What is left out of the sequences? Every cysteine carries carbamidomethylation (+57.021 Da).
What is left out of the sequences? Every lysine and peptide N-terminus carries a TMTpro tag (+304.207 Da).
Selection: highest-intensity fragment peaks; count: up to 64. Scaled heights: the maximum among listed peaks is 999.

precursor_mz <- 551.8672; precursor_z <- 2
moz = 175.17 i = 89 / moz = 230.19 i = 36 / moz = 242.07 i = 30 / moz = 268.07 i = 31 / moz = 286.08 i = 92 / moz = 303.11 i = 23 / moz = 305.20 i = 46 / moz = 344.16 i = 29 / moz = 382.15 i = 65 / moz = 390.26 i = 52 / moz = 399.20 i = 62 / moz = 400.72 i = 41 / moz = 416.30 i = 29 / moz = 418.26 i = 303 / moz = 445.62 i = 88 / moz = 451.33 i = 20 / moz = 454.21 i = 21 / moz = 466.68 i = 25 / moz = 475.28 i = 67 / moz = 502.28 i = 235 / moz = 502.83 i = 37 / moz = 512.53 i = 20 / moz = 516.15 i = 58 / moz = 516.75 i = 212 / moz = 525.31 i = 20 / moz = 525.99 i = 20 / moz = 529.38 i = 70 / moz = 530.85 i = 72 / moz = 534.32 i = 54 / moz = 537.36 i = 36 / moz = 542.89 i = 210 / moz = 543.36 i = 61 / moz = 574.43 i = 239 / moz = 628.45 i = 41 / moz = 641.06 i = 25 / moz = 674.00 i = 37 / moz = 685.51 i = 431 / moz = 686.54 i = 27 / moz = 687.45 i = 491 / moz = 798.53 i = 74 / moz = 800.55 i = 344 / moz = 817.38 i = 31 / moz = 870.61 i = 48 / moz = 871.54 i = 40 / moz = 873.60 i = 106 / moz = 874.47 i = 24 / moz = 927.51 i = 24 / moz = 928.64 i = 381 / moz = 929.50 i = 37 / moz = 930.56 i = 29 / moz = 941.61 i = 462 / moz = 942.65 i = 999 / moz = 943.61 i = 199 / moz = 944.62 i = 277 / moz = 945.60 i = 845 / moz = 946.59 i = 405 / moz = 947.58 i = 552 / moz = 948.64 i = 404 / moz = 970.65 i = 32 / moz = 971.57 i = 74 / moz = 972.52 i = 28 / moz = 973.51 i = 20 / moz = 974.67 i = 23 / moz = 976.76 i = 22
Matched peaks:
* 175.17 = y1
* 303.11 = y2
* 416.30 = y3
* 529.38 = y4
* 628.45 = y5
* 685.51 = y6
* 418.26 = b1
* 475.28 = b2
* 574.43 = b3
* 687.45 = b4
* 800.55 = b5
* 928.64 = b6
* 286.08 = y2-NH3
* 399.20 = y3-NH3
* 390.26 = a1
* 542.89 = prec-H2O²⁺
* 686.54 = y6+i
* 929.50 = b6+i
Candidates:
* LGVLLQR (likely, 80%)
* LGVLIQR (long shot, 20%)
The sequence fits with Ile and with Leu.

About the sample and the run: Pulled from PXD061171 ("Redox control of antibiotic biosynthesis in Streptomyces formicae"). The specimen is from Streptomyces formicae. Conditions of this sample: material: whole-cell biomass; medium: SFM agar; time: 5 days growth. enzyme=trypsin. Spectra from Orbitrap Eclipse, fragmentation method CID. Fragment tolerance: 0.5 m/z.